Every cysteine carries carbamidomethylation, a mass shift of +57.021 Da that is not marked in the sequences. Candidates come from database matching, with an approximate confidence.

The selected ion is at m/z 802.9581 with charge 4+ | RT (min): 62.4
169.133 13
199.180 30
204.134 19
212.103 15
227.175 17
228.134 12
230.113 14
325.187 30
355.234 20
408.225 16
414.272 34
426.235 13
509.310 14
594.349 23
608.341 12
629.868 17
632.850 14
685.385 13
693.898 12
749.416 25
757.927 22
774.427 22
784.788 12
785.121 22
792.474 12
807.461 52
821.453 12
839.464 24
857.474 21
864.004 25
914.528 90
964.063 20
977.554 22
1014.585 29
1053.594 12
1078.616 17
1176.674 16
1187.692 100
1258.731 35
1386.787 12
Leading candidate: no reliable match
Observed mass: 3207.803 Da

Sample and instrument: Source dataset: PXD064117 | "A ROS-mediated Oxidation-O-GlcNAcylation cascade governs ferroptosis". Organism(s): Homo sapiens. Conditions of this sample: material: immunoprecipitated FOXK2 protein; extract: FOXK2 immunoprecipitation, S-Trap digest. The protease here was trypsin. The mass spectrometer used was Orbitrap Fusion Lumos, with HCD as the fragmentation method.